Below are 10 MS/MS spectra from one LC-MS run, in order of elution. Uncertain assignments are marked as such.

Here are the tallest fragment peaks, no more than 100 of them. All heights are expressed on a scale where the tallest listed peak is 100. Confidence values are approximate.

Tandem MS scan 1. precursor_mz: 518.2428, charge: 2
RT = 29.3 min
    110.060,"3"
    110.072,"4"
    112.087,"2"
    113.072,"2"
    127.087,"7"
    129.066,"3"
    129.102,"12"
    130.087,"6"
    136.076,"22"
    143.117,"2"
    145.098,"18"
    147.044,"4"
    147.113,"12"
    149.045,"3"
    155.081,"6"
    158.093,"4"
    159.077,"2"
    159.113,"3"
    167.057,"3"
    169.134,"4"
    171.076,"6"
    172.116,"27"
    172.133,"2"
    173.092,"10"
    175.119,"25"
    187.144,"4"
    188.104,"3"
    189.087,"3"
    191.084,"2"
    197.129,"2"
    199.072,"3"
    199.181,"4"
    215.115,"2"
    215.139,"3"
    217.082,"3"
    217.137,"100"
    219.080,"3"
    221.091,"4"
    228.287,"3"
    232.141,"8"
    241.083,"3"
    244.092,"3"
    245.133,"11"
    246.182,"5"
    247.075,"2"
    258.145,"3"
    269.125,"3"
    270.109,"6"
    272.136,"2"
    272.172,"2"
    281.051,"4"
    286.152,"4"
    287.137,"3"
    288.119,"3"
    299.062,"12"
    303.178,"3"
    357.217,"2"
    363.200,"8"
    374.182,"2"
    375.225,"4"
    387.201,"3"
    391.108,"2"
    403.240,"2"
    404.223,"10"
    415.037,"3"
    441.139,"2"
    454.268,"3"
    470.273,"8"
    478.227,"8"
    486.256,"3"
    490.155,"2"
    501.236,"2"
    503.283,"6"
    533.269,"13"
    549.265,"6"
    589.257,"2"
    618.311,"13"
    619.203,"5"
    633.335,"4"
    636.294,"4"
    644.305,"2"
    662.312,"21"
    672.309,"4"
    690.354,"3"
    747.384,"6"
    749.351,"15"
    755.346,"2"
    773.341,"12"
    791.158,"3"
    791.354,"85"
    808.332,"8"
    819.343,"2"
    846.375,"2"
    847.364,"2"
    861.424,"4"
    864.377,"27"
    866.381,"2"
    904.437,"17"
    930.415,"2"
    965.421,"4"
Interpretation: MIEEETQR
P(correct): 99%
Share of listed intensity explained: 42%; Bond coverage: 7 of 7
Labelled peaks:
- imm(R-17), 112.09
- y1-17, 158.09
- y1, 175.12
- a2, 217.14
- b2, 245.13
- y2-17, 286.15
- y2, 303.18
- y3-17, 387.20
- y3, 404.22
- y4, 533.27
- y5-18, 644.31
- y5, 662.31
- y6-18, 773.34
- y6, 791.35
- y7, 904.44

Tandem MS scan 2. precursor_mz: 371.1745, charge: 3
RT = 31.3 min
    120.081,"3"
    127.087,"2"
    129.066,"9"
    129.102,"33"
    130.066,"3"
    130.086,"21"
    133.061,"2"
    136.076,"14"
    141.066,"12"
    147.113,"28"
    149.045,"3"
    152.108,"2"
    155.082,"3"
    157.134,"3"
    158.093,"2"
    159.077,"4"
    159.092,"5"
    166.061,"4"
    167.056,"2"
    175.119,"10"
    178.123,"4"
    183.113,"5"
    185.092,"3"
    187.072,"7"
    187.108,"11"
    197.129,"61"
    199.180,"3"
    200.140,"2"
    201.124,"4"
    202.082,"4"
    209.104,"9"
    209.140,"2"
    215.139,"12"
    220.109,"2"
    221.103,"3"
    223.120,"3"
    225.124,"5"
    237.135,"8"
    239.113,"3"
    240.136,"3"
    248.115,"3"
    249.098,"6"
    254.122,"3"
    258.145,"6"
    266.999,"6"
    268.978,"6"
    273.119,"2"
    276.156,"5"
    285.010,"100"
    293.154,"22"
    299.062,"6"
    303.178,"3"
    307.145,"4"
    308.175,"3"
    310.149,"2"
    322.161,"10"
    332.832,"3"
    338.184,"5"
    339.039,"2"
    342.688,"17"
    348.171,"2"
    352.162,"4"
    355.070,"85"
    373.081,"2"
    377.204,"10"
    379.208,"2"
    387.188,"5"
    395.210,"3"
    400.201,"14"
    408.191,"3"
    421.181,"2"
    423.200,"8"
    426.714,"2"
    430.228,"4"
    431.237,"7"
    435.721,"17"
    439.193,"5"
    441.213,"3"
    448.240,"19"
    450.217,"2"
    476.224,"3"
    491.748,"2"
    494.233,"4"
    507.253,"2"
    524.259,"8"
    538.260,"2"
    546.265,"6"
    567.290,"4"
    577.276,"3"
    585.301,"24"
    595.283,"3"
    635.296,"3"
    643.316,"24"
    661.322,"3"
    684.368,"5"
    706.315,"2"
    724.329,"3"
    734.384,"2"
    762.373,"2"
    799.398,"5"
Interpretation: DPHTHWYR
P(correct): 90%
Share of listed intensity explained: 8%; Bond coverage: 7 of 7
Labelled peaks:
- imm(Y), 136.08
- y1-17, 158.09
- imm(W), 159.09
- y1, 175.12
- a2, 185.09
- y3-17^2, 254.12
- y7^3, 332.83
- y2, 338.18
- y6-18^2, 441.21
- y6^2, 450.22
- y3, 524.26
- y4, 661.32
- y5, 762.37
Probably co-isolated: ELADVHATEK, 3+, precursor 371.52. Ions: y1 147.11, y2 276.16, y3 377.20, y4 448.24, y5 585.30, y6 684.37, y7 799.40

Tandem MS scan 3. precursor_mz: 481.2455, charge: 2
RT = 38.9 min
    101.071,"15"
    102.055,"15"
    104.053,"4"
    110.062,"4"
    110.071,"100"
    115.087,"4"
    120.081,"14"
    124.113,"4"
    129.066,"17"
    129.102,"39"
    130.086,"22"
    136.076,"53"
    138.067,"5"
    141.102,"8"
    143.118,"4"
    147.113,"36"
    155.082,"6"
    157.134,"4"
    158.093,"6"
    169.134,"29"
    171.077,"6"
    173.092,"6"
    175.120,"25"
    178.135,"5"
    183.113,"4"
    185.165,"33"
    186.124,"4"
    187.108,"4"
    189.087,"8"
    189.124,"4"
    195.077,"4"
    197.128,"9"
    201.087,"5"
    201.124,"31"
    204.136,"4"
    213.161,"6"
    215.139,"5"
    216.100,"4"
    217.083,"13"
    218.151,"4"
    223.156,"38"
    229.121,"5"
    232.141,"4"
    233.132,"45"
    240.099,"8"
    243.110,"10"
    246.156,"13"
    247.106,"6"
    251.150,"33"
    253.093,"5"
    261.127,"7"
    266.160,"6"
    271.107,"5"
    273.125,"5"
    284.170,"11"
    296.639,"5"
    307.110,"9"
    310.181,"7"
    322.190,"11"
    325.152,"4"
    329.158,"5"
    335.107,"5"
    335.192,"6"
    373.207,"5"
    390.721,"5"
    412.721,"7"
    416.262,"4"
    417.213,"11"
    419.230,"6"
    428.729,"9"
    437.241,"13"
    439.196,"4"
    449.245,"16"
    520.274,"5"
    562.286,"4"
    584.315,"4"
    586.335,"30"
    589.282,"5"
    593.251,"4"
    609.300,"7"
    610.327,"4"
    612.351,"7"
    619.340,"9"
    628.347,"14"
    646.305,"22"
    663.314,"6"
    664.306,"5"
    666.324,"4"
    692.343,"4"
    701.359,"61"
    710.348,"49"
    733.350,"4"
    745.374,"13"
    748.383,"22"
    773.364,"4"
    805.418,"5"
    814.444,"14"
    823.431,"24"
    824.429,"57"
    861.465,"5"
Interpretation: M[Oxidation]LDGRPSVA
P(correct): 60%
Competing matches: HLTGEFEK as its M+1 isotope, probability 5%
The evidence is split between these peptides.
Labelled peaks, taking the likeliest candidate:
- imm(M), 104.05
- y2, 189.12
- b2-64, 197.13
- a2, 233.13
- b2, 261.13
- y4, 373.21
- precursor-64^2, 449.25
- y6, 586.34
- b5, 589.28
- y7, 701.36
- a7, 745.37
- b7, 773.36
- y8, 814.44

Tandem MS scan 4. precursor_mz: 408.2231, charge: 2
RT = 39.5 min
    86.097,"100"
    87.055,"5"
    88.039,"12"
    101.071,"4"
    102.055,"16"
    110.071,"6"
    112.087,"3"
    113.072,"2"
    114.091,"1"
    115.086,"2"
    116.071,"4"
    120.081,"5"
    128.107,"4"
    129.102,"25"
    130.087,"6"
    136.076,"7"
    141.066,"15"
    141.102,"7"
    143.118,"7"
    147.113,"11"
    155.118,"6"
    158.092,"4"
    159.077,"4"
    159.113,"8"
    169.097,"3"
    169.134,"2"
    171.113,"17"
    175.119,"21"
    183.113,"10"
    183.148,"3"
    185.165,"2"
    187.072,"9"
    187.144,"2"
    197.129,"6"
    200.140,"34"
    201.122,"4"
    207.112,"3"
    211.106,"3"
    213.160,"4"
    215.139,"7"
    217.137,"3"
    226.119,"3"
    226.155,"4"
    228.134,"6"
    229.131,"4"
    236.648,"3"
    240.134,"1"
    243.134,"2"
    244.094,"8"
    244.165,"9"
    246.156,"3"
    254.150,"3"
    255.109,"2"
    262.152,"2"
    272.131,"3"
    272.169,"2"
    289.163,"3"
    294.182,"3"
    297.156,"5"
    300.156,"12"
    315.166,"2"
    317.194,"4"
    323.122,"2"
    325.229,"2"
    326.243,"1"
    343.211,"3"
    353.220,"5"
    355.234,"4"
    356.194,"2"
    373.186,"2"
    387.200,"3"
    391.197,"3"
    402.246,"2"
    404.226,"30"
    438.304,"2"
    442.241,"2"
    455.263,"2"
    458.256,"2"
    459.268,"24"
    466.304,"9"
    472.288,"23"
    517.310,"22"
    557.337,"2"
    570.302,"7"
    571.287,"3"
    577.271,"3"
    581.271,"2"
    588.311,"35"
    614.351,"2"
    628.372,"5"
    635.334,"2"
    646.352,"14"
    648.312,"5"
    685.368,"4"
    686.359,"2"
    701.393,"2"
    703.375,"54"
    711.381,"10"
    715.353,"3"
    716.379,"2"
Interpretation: NLEGLNR
P(correct): 99%
Share of listed intensity explained: 36%; Bond coverage: 6 of 6
Labelled peaks:
- imm(L/I), 86.10
- a1, 87.06
- imm(E), 102.06
- imm(R-17), 112.09
- y1-17, 158.09
- y1, 175.12
- a2, 200.14
- b2-17, 211.11
- b2, 228.13
- y2, 289.16
- int(LEG), 300.16
- y3, 402.25
- y4-17, 442.24
- y4, 459.27
- y5-18, 570.30
- y5-17, 571.29
- y5, 588.31
- y6, 701.39

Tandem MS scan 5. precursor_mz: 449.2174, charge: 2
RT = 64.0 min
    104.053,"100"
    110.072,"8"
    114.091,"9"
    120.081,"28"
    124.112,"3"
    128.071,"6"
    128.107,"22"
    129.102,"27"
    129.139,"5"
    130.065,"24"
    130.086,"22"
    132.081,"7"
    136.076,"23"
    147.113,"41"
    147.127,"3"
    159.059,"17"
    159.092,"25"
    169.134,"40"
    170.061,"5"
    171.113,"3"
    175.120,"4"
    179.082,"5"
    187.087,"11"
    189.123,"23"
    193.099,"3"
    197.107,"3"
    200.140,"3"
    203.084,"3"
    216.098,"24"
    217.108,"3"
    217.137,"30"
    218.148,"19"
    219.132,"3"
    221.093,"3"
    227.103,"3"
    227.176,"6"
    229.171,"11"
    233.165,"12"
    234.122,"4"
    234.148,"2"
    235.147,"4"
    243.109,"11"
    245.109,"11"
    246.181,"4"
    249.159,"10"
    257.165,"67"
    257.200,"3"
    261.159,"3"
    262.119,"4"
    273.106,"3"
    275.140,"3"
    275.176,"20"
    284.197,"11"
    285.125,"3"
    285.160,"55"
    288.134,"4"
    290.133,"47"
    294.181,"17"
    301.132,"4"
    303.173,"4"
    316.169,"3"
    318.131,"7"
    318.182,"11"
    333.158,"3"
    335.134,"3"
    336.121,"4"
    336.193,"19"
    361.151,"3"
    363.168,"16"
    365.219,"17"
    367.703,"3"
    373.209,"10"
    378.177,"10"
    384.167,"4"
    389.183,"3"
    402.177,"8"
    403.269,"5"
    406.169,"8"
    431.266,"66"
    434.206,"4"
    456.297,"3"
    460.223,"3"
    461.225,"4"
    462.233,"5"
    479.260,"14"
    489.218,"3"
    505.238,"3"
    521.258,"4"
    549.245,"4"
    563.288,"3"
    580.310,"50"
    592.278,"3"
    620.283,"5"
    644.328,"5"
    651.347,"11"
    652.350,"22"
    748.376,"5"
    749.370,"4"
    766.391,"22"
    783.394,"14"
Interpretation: MWTNFAK
P(correct): 99%
Share of listed intensity explained: 37%; Bond coverage: 6 of 6
Labelled peaks:
- imm(M), 104.05
- imm(F), 120.08
- y1-18, 129.10
- y1-17, 130.09
- y1, 147.11
- imm(W), 159.09
- y2-18, 200.14
- y2, 218.15
- a2, 290.13
- b2, 318.13
- int(NFA), 333.16
- int(TNF), 363.17
- y3, 365.22
- int(WTN-18), 384.17
- int(WTN), 402.18
- int(TNFA), 434.21
- y4-17, 462.23
- y4, 479.26
- int(WTNF), 549.25
- y5-17, 563.29
- y5, 580.31
- y6-18, 748.38
- y6-17, 749.37
- y6, 766.39

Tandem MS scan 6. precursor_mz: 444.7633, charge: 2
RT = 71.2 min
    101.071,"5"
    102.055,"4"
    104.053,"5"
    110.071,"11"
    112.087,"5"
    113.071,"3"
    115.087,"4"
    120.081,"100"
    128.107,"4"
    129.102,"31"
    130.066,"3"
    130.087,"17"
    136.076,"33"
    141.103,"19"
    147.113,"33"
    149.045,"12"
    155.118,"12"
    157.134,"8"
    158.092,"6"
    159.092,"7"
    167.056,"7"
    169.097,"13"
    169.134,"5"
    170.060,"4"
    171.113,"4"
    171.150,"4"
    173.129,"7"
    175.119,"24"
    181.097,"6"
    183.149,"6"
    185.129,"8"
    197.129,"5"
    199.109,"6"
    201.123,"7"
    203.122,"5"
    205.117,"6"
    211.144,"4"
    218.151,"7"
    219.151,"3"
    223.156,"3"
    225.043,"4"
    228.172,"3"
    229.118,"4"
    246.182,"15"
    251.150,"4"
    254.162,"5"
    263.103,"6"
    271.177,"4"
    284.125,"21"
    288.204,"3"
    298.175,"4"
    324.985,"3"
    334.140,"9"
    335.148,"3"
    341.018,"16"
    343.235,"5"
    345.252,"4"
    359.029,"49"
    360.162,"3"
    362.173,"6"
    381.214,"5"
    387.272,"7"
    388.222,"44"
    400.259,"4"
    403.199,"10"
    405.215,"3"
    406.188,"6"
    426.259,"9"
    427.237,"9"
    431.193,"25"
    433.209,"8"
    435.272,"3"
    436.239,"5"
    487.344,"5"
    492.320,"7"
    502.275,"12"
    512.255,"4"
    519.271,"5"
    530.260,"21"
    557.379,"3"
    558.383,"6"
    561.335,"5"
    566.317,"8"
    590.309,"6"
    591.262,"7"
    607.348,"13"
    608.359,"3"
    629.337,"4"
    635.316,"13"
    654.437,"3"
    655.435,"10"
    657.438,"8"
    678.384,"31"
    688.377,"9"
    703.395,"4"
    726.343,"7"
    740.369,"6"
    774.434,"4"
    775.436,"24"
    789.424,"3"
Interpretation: IPADFVVK
P(correct): 99%
Share of listed intensity explained: 43%; Bond coverage: 7 of 7
Labelled peaks:
- imm(F), 120.08
- y1-18, 129.10
- y1-17, 130.09
- y1, 147.11
- a2, 183.15
- b2, 211.14
- y2-18, 228.17
- y2, 246.18
- int(PAD), 284.13
- int(ADF), 334.14
- y3, 345.25
- int(DFV), 362.17
- y7^2, 388.22
- int(PADF), 431.19
- int(ADFV), 433.21
- y4, 492.32
- int(PADFV), 530.26
- y5, 607.35
- y6, 678.38
- y7, 775.44

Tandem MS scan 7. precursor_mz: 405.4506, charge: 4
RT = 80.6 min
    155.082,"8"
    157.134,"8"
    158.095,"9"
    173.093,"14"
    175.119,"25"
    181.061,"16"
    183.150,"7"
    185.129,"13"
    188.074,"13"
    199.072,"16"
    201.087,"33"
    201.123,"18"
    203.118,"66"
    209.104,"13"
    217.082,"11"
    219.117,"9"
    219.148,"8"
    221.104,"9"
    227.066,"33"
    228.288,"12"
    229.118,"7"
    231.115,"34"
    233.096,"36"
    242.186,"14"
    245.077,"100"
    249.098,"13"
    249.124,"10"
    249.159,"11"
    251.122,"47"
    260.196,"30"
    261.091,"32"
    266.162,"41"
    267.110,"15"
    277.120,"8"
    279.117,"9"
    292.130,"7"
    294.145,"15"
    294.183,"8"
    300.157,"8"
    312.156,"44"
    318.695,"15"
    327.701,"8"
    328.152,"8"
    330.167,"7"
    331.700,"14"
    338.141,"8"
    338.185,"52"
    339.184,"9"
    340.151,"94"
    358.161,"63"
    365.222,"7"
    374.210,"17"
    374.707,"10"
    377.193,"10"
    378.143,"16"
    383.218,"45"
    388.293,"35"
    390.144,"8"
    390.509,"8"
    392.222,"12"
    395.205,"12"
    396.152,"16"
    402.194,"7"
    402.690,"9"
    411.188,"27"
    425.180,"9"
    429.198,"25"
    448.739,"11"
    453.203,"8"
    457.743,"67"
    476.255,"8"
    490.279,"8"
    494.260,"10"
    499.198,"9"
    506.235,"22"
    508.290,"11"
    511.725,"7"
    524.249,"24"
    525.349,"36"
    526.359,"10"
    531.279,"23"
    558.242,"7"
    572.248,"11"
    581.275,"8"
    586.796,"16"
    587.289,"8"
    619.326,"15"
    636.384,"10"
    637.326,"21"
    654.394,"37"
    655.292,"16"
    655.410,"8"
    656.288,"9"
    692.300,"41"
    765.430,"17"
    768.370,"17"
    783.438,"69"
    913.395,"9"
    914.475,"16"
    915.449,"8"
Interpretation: EDLAEFMEEHKIK
P(correct): 99%
Share of listed intensity explained: 63%; Bond coverage: 10 of 12
Labelled peaks:
- int(LA-28), 157.13
- int(AE-28), 173.09
- int(LA), 185.13
- int(AE), 201.09
- int(DL-28), 201.12
- a2, 217.08
- b2-18, 227.07
- int(DL), 229.12
- int(ME-28), 233.10
- y2-18, 242.19
- b2, 245.08
- int(EH-18), 249.10
- int(EF-28), 249.12
- int(FM-28), 251.12
- y2, 260.20
- int(ME), 261.09
- int(HK), 266.16
- int(EH), 267.11
- int(EF), 277.12
- int(FM), 279.12
- int(DLA), 300.16
- y5-18^2, 318.70
- y5^2, 327.70
- a3, 330.17
- b3-18, 340.15
- b3, 358.16
- int(EHK-18), 377.19
- int(EEH-18), 378.14
- y6-18^2, 383.22
- y3, 388.29
- y6^2, 392.22
- int(EHK), 395.21
- int(EEH), 396.15
- b4-18, 411.19
- b4, 429.20
- y7-18^2, 448.74
- y7^2, 457.74
- int(EHKI), 508.29
- int(EEHK), 524.25
- y4, 525.35
- y8^2, 531.28
- b5, 558.24
- y9-18^2, 586.80
- y9-17^2, 587.29
- y5-18, 636.38
- y5, 654.39
- y6-18, 765.43
- y6, 783.44
- y7, 914.48

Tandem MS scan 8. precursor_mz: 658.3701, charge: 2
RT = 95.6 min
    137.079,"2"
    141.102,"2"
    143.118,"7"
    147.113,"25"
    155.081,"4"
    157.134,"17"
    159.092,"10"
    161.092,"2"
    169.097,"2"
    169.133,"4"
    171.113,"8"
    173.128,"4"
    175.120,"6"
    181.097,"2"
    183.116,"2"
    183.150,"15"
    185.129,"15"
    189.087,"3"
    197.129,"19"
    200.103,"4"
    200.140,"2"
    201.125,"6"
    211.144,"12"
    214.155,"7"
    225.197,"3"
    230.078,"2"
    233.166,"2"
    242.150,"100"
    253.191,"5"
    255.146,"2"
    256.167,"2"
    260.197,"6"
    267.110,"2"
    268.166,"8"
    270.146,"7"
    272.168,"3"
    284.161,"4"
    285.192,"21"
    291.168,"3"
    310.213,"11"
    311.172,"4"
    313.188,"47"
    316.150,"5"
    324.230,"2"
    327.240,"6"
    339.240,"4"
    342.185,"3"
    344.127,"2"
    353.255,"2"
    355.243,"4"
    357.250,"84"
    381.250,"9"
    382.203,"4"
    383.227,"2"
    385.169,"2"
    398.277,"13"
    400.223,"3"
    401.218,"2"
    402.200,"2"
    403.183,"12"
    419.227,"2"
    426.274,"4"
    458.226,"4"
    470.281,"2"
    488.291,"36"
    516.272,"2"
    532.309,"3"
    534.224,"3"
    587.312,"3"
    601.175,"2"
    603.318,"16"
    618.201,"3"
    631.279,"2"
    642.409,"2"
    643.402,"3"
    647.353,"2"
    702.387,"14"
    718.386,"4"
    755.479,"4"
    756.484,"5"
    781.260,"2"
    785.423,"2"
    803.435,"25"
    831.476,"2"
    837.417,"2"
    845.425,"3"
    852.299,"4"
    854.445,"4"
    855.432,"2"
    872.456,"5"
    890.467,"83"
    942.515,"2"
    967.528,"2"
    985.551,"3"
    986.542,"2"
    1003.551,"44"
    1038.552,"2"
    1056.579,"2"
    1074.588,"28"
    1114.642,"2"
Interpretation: AGLALSTVDMPIK
P(correct): 99%
Share of listed intensity explained: 75%; Bond coverage: 10 of 12
Labelled peaks:
- int(GL-28), 143.12
- y1, 147.11
- int(LA-28), 157.13
- int(ST-28), 161.09
- int(GL), 171.11
- int(LS-28), 173.13
- int(PI-28), 183.15
- int(LA), 185.13
- int(ST), 189.09
- int(LS), 201.13
- int(PI), 211.14
- a3, 214.16
- b3, 242.15
- y2, 260.20
- a4, 285.19
- b4, 313.19
- int(TVD), 316.15
- y3-18, 339.24
- int(MPI), 342.19
- int(DMP), 344.13
- y3, 357.25
- a5, 398.28
- int(STVD), 403.18
- b5, 426.27
- y4-18, 470.28
- y4, 488.29
- y5, 603.32
- y6, 702.39
- y7-18, 785.42
- y7, 803.44
- y8-18, 872.46
- y8, 890.47
- y9, 1003.55
- y10-18, 1056.58
- y10, 1074.59

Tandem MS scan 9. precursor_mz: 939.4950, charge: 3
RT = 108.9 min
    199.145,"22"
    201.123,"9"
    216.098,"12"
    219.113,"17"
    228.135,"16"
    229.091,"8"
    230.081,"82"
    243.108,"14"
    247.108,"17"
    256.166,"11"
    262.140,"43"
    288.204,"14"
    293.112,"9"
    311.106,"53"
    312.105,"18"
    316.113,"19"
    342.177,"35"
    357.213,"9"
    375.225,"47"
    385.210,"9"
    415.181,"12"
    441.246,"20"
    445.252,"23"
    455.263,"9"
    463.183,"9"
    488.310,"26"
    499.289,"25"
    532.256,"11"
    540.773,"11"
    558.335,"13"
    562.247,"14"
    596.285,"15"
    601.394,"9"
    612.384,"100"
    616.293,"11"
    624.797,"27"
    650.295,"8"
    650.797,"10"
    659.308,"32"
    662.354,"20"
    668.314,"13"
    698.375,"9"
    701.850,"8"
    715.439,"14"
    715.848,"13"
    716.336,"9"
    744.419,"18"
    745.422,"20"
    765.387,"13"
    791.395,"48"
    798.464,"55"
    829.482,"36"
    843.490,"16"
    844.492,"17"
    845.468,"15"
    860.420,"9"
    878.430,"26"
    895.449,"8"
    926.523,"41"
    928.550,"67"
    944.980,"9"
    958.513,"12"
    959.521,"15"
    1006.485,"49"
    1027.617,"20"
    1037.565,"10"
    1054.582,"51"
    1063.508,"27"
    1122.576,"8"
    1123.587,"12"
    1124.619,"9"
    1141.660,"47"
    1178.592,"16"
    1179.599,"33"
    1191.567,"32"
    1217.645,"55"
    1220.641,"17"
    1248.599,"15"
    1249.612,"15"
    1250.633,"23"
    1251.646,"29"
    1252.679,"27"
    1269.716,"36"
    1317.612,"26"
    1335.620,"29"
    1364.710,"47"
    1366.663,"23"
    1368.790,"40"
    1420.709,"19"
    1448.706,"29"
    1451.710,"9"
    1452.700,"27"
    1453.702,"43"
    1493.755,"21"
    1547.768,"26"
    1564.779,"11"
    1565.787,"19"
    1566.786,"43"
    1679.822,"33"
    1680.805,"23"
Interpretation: QSLEYENQGKGSIIQNVVNNLIIDK
P(correct): 90%
Share of listed intensity explained: 19%; Bond coverage: 11 of 24
Labelled peaks:
- b2, 216.10
- y2, 262.14
- y3-18, 357.21
- y3, 375.23
- y4, 488.31
- y5, 601.39
- y6, 715.44
- b14-18^2, 765.39
- y7, 829.48
- b16^2, 895.45
- y8, 928.55
- b17^2, 944.98
- y9, 1027.62
- y10-17, 1124.62
- y10, 1141.66
- y11-17, 1252.68
- y11, 1269.72
- b14, 1547.77

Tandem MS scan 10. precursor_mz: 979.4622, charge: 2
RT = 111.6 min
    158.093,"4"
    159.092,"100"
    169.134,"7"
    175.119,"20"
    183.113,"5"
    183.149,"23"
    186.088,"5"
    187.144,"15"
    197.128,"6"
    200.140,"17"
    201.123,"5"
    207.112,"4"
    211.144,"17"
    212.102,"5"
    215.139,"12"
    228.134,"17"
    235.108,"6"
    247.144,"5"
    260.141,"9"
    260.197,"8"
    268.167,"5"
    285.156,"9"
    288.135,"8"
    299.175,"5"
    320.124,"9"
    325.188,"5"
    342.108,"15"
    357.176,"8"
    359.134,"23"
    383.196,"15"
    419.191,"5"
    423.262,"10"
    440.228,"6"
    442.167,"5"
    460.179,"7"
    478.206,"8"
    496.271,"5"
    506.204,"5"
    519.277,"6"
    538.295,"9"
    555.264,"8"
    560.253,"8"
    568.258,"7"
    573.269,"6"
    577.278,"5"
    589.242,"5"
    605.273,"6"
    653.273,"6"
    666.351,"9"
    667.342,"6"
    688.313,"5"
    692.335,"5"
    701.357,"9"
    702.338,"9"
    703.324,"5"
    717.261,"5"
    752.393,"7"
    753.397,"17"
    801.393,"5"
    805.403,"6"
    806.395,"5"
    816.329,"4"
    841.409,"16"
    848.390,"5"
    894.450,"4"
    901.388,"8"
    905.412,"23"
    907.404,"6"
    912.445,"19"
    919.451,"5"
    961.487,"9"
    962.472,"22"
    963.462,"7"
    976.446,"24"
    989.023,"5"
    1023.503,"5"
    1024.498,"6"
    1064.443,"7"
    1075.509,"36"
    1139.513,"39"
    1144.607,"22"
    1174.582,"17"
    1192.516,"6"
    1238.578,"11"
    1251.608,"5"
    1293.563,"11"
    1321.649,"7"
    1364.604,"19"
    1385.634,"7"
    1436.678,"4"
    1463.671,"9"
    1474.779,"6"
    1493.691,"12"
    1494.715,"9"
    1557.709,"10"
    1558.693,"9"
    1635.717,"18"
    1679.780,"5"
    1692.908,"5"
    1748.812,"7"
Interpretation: LTWGDFVYAGM[Oxidation]YDYLK
P(correct): 90%
Share of listed intensity explained: 45%; Bond coverage: 12 of 15
Labelled peaks:
- imm(W), 159.09
- a2, 187.14
- b2-18, 197.13
- b2, 215.14
- y2, 260.20
- int(GDF), 320.12
- int(WGD), 359.13
- int(GDFV), 419.19
- y3, 423.26
- b4-18, 440.23
- int(WGDF), 506.20
- y4, 538.30
- b5-18, 555.26
- b5, 573.27
- y5, 701.36
- b6-18, 702.34
- b7-18, 801.39
- y7-64, 841.41
- y6, 848.39
- y7, 905.41
- y8-64, 912.45
- y8, 976.45
- y9-64, 1075.51
- y9, 1139.51
- y10-64, 1174.58
- y10, 1238.58
- y11-64, 1321.65
- y11, 1385.63
- y12-64, 1436.68
- y13, 1557.71
- y14-64, 1679.78

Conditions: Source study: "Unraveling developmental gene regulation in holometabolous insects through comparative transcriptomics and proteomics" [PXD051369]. The material is from Bombyx mori. Sample details: material: whole animal; time: egg, freshly laid (white); stage: egg. Proteins were subjected to digestion with trypsin. Recorded with HCD fragmentation (instrument: Orbitrap Exploris 480).